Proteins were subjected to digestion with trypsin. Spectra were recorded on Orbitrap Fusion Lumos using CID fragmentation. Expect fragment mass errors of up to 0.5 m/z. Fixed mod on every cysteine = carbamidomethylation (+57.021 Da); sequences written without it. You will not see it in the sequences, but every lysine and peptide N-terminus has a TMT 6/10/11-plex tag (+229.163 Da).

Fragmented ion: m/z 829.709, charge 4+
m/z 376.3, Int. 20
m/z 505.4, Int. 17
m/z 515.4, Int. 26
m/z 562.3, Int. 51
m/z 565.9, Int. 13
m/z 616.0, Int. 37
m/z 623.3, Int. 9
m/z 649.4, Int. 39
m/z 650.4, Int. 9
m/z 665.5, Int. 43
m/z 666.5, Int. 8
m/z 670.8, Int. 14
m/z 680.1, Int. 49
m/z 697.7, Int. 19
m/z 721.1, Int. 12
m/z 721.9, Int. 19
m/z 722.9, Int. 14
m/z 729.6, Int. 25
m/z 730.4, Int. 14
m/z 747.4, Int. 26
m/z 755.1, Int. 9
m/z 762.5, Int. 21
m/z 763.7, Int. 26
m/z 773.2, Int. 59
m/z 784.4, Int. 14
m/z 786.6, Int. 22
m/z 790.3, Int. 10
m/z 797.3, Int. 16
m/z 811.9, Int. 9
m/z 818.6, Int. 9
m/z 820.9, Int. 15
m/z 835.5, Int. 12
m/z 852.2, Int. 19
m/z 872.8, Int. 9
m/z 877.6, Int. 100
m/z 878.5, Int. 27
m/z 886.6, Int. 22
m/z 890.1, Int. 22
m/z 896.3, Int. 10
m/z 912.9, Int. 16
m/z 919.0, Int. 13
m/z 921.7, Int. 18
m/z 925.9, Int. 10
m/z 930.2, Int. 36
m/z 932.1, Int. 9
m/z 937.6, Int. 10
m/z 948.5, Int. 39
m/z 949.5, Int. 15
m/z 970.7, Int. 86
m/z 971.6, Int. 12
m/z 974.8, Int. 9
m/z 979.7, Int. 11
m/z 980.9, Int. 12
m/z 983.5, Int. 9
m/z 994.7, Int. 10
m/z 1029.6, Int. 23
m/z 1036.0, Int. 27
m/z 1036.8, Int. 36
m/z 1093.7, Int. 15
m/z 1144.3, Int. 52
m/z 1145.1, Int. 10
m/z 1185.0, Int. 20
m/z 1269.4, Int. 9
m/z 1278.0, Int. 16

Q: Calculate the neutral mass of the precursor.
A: In daltons, 3314.807, from (m/z − 1.00728) × 4.

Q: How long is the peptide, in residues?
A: It contains 27 residues.

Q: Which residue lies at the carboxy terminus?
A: Lysine, written K.

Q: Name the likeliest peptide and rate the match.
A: FVCAQLPNAVLESISVIDTPGILSGEK (confidence 99%)

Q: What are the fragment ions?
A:
376.3	y(1)
505.4	y(2)
515.4	y(8) 2+
562.3	y(3)
565.9	y(9) 2+
616.0	b(9) 2+
623.3	y(10) 2+
649.4	y(4)
650.4	y(4) 13C
665.5	b(10) 2+
680.1	y(11) 2+
729.6	y(12) 2+
762.5	y(5)
773.2	y(13) 2+
835.5	b(5)
877.6	b(14)-H2O 2+
886.6	b(14) 2+
930.2	b(15) 2+
937.6	y(16) 2+
948.5	b(6)
949.5	b(6) 13C
970.7	b(16)-H2O 2+
979.7	b(16) 2+
1029.6	y(8)
1036.0	b(17) 2+
1093.7	b(18) 2+
1144.3	b(19) 2+
1185.0	y(21) 2+
1278.0	b(22) 2+

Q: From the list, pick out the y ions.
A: y1, y2, y3, y4, y5, y8, y9, y10, y11, y12, y13, y16 and y21.

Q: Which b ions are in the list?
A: b5, b6, b9, b10, b14, b15, b16, b17, b18, b19 and b22.

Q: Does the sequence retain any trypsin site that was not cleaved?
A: No site was missed.